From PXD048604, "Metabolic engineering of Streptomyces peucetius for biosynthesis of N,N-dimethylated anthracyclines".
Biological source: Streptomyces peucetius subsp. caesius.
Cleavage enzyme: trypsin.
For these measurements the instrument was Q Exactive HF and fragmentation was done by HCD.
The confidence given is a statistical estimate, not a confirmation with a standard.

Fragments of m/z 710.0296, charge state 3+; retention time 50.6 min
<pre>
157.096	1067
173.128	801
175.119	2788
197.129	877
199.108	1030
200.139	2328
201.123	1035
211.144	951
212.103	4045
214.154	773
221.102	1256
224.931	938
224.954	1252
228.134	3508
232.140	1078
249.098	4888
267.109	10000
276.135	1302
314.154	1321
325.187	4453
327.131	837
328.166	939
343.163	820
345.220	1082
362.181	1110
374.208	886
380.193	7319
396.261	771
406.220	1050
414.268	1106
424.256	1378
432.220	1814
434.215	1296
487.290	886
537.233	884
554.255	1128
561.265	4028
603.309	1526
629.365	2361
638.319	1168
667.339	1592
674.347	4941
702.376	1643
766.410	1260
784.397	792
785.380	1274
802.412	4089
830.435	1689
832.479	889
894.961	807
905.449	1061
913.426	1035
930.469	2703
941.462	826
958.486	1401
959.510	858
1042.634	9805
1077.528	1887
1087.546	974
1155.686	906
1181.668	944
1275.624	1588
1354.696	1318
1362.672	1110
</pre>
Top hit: INDPNIVSPTFQQLEQER (prob. 0.99)
Chemical formula: C92H146N26O32 | Monoisotopic mass: 2127.0596 Da | Intensity explained: 38% | Backbone bonds with an ion: 13 of 17 | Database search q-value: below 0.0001 | Organism: Streptomyces peucetius | Measured neutral mass: 2127.067 Da
Assignments: y1 175.119; a2 200.139; b2 228.134; internal PNI 325.187; internal NDP 327.131; b3 343.163; internal PNIV 424.256; y3 432.220; b5-NH3 537.233; b5 554.255; y4 561.265; y10++ 638.319; b6 667.339; y5 674.347; b7 766.410; y6-H2O 784.397; y6-NH3 785.380; y6 802.412; y7-NH3 913.426; y7 930.469; y8 1077.528; y10 1275.624; y11 1362.672